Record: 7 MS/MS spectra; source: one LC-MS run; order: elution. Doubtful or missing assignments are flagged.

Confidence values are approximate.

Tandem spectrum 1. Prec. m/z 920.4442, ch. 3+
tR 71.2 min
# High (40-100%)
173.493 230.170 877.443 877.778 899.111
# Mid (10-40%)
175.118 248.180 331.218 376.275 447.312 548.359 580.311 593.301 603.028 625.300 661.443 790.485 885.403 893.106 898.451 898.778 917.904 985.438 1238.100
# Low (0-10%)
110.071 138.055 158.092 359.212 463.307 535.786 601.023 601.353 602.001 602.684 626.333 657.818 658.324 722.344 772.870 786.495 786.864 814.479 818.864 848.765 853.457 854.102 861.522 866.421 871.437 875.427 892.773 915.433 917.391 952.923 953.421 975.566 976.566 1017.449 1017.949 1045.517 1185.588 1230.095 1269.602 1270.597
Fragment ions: 376.275: y1 +K(+229.16), 447.312: y2 +A, 548.359: y3 +T, 661.443: y4 +L, 790.485: y5 +E, 861.522: y6 +A, 359.212: b1 +(+229.16)-E, 331.218: a1, 230.170: tag ion
Peptide call: (+229.16)-EMTERLEEEEEM(+15.99)N(+0.98)AELTAK(+229.16) as its M+2 isotope, 65%; else (+229.16)-EMTERLEEEEEM(+15.99)NAELTAK(+229.16) as its M+3 isotope, 15%; else (+229.16)-EM(+15.99)TERLEEEEEMNAELTAK(+229.16) as its M+3 isotope, 10%

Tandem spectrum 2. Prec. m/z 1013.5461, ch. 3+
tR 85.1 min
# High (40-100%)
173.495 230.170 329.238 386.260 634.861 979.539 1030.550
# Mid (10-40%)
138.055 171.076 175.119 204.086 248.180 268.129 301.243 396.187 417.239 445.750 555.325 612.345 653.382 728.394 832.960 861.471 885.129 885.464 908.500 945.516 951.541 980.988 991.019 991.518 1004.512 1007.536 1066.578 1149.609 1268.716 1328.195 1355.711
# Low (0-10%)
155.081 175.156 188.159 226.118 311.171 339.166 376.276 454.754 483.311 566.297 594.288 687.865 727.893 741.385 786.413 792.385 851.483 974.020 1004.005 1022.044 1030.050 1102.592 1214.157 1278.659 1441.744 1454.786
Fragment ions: 175.119: y1 +R, 555.325: y5, 612.345: y6 +G, 741.385: y7 +E, 1268.716: y10 +P(+15.99)GK(+229.16), 634.861: y10^2, 1454.786: y12 +GE, 727.893: y12^2, 832.960: y14^2 +PL, 861.471: y15^2 +G, 945.516: y17^2 +PA, 974.020: y18^2 +G, 1030.550: y19^2 +P(+15.99), 1278.659: y25^2, 885.129: y26^3 +P, 1355.711: y27^2 +G, 329.238: b1 +(+229.16)-V, 386.260: b2 +G, 483.311: b3 +P, 653.382: b5 +P(+15.99)G, 851.483: b7 +PT, 908.500: b8 +G, 979.539: b9 +A, 1149.609: b11 +P(+15.99)G, 1214.157: b22^2, 1022.044: y19-NH3^2, 301.243: a1, 951.541: a9, 1007.536: p-H2O^3, 155.081: int(GP), 171.076: int(P(+15.99)G), 226.118: int(GPA), 268.129: int(GPP(+15.99)), 339.166: int(AP(+15.99)GP), 396.187: int(P(+15.99)GPAG), 230.170: tag ion, 728.394: y12^2 13C, 885.464: y26^3 13C
Peptide call: (+229.16)-VGPP(+15.99)GPTGAP(+15.99)GPAGPLGEP(+15.99)GK(+229.16)EGPP(+15.99)GLR, 70%

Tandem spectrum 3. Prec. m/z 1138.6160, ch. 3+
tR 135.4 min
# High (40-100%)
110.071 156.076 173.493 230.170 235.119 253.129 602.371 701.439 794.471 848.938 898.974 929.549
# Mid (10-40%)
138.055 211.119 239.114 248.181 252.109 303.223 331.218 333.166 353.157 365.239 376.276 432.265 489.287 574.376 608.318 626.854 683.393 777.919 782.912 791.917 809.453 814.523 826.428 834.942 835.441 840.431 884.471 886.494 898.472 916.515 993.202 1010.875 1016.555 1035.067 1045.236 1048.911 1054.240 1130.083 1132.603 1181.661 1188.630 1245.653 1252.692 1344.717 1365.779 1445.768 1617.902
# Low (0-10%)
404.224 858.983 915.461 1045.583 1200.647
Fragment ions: 331.218: y2 +RR, 432.265: y3 +T, 608.318: b4, 1200.647: b19^2, 1132.603: p-H2O^3, 110.071: imm(H), 230.170: tag ion
Peptide call: (+229.16)-GFSSSAVK(+229.16)VSLDLHPDGFPHPQGYTRR, 25%; else (+229.16)-TQFLM(+15.99)AVFQATSQIQQHERK(+229.16)IMFR as its M+1 isotope, 10%; else (+229.16)-TQFLMAVFQATSQIQQHERK(+229.16)IM(+15.99)FR as its M+1 isotope, 10%

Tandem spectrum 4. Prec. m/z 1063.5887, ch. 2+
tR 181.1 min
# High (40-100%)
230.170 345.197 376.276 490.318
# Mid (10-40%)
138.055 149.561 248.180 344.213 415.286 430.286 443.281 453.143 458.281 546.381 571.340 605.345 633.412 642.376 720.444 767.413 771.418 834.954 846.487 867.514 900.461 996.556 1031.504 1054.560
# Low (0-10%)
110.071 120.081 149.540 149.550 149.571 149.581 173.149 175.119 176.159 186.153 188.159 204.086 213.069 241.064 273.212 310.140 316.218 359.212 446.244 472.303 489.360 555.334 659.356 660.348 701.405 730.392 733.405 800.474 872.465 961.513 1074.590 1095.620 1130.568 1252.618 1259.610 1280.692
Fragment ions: 376.276: y1 +K(+229.16), 490.318: y2 +N, 605.345: y3 +N(+0.98), 733.405: y4 +Q, 846.487: y5 +L, 961.513: y6 +D, 1074.590: y7 +L, 834.954: y13^2, 345.197: b1 +(+229.16)-D, 458.281: b2 +L, 555.334: b3 +P, 767.413: b5 +PD, 1280.692: b10, 430.286: a2, 310.140: int(PPD), 230.170: tag ion
Peptide call: (+229.16)-DLPPDTALLDLQN(+0.98)NK(+229.16), 98%

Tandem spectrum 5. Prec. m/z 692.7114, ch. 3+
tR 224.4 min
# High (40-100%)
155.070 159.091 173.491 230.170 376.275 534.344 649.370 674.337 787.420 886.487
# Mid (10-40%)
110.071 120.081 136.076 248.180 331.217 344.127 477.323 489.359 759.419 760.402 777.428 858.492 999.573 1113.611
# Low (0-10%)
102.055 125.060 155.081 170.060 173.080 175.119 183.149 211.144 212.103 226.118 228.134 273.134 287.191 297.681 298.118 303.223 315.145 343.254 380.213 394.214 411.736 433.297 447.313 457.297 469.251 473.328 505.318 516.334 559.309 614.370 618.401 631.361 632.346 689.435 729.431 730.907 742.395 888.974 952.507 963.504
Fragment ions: 376.275: y1 +K(+229.16), 477.323: y2 +T, 534.344: y3 +G, 649.370: y4 +N(+0.98), 777.428: y5 +Q, 963.504: y6 +W, 331.217: b1 +(+229.16)-T, 559.309: b3 +PM, 674.337: b4 +D, 787.420: b5 +L, 886.487: b6 +V, 999.573: b7 +L, 1113.611: b8 +N, 516.334: y3-H2O, 631.361: y4-H2O, 632.346: y4-NH3, 760.402: y5-NH3, 380.213: y5-H2O^2, 303.223: a1, 858.492: a6, 228.134: int(LN), 315.145: int(WQ), 344.127: int(PMD), 159.091: imm(W), 230.170: tag ion
Peptide call: (+229.16)-TPMDLVLNWQN(+0.98)GTK(+229.16), 99%

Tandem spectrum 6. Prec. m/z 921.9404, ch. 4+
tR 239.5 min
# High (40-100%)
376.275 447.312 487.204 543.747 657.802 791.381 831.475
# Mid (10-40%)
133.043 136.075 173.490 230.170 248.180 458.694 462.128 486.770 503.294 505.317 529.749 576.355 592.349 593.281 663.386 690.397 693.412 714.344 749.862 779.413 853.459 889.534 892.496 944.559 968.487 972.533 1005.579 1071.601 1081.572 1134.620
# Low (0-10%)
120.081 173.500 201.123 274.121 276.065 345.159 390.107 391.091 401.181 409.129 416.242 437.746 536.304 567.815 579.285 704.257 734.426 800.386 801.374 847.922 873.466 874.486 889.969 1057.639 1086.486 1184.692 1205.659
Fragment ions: 376.275: y1 +K(+229.16), 447.312: y2 +A, 576.355: y3 +E, 690.397: y4 +N, 853.459: y5 +Y, 968.487: y6 +D, 1081.572: y7 +L, 401.181: b4^2, 458.694: b5^2 +D, 487.204: b6^2 +G, 1086.486: b7 +L, 543.747: b7^2, 593.281: b8^2 +V, 657.802: b9^2 +E, 714.344: b10^2 +L, 749.862: b11^2 +A, 800.386: b12^2 +T, 791.381: b12-H2O^2, 847.922: b13-H2O^2, 274.121: int(IC(+57.02)), 345.159: int(IC(+57.02)A), 390.107: int(C(+57.02)ND), 133.043: imm(C(cam)), 136.075: imm(Y), 230.170: tag ion
Peptide call: (+229.16)-C(+57.02)HQ(-17.03)YDGLVELATIC(+57.02)ALC(+57.02)NDSALDYNEAK(+229.16), 70%

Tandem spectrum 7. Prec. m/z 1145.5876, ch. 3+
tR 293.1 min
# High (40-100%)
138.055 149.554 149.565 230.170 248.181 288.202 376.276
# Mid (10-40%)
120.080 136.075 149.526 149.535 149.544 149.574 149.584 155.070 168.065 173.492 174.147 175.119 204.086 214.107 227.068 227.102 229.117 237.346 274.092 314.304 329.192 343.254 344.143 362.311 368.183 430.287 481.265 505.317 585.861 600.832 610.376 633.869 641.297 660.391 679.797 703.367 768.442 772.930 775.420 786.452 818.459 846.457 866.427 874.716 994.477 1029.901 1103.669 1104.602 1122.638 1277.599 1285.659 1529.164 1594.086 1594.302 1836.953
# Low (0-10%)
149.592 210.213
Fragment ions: 376.276: y1 +K(+229.16), 610.376: y3 +SF, 768.442: y5 +SA, 1122.638: y9, 775.420: y14^2, 703.367: b4, 866.427: b5 +Y, 994.477: b6 +Q, 120.080: imm(F), 136.075: imm(Y), 230.170: tag ion
Peptide call: (+229.16)-ENMVYQFQVAAM(+15.99)NIAGLGEPSAVSASFK(+229.16) as its M+1 isotope, 75%

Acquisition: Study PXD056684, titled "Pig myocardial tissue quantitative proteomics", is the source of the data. This one is from Sus scrofa domesticus. Myocardial proteins were digested with trypsin on 30K filters and labelled with TMT10plex. Peptides were separated on a 50 cm C18 nano-column with a 300 min gradient and analysed on an Orbitrap Fusion by DDA with HCD fragmentation. Experimental condition: strain: Large White; material: myocardial tissue. The protease here was trypsin. Tandem mass spectra were obtained on Orbitrap Fusion by means of HCD fragmentation.